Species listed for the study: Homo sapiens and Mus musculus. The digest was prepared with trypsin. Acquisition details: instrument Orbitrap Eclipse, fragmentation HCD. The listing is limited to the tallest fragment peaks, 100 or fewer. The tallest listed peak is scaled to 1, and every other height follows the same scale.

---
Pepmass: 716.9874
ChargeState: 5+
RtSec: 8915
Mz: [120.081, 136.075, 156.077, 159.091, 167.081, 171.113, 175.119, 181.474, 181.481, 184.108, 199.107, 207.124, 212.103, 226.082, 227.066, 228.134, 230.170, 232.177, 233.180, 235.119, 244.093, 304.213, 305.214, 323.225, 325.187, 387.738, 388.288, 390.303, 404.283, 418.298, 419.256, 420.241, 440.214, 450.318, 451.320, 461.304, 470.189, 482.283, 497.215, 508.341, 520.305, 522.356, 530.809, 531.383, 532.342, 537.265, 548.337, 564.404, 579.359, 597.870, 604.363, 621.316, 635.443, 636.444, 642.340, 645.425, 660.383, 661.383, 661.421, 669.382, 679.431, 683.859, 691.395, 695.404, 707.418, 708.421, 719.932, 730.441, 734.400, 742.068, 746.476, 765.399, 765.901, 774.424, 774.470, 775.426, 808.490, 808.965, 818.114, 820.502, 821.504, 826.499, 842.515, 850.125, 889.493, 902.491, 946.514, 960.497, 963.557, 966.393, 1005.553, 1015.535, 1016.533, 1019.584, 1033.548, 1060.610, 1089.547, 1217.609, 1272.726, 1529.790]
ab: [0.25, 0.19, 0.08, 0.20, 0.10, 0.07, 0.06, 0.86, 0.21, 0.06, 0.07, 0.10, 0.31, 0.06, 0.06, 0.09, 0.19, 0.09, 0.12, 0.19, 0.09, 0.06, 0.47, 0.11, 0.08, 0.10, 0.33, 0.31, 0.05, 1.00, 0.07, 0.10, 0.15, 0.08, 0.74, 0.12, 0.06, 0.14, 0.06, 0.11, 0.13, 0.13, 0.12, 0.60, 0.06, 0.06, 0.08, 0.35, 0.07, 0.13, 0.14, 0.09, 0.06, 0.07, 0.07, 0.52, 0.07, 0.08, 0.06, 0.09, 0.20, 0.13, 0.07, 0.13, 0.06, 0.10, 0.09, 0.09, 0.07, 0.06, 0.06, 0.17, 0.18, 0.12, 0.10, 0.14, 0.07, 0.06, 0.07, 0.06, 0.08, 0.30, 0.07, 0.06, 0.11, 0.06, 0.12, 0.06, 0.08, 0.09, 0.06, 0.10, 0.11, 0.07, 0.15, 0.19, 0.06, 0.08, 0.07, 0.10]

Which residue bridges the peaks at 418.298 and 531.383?
A residue mass of 113.084, that of leucine or isoleucine (L/I), matches the observed gap of 113.085.

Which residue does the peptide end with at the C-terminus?
That is lysine (K).

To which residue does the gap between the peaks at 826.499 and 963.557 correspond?
The gap amounts to 137.058; the matching residue is histidine (H) at residue mass 137.059.

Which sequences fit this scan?
(tmtpro)-ILNEDGSPNLDFK(tmtpro)PEDQPHFDIK(tmtpro)
How sure: almost certain, 99%

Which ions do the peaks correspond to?
120.081 -> immonium F | 184.108 -> PN-CO internal | 207.124 -> PH-CO internal | 212.103 -> PN internal | 226.082 -> NE-H2O internal | 228.134 -> LN internal | 235.119 -> PH internal | 244.093 -> NE internal | 305.214 -> cleaved tag | 325.187 -> PNL internal | 390.303 -> a1 | 418.298 -> b1 | 440.214 -> PNLD internal | 451.320 -> y1 | 470.189 -> PEDQ internal | 482.283 -> y5(2+) | 497.215 -> PHFD internal | 530.809 -> y6(2+) | 531.383 -> b2 | 564.404 -> y2 | 645.425 -> b3 | 661.421 -> y3-H2O | 679.431 -> y3 | 695.404 -> DFK(tmtpro) internal | 742.068 -> y13(3+) | 746.476 -> a4 | 765.399 -> y10(2+) | 765.901 -> y10(2+) iso1 | 774.470 -> b4 | 808.490 -> y4-H2O | 826.499 -> y4 | 850.125 -> y16(3+) | 889.493 -> b5 | 946.514 -> b6 | 963.557 -> y5 | 1005.553 -> a7 | 1015.535 -> b7-H2O | 1016.533 -> b7-H2O iso1 | 1019.584 -> PNLDFK(tmtpro) internal | 1033.548 -> b7 | 1060.610 -> y6 | 1529.790 -> y10

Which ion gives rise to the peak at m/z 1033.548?
The signal at m/z 1033.548 corresponds to b7, namely the first 7 residues (ILNEDGS), charge 1+.

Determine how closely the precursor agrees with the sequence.
The mass error is -0.7 ppm, as the calculated m/z is 716.9879.

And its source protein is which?
Neudesin (NENF, Q9UMX5, Homo sapiens), residues 147 to 169 (shared; other genes: 1).

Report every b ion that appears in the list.
b1, b2, b3, b4, b5, b6 and b7.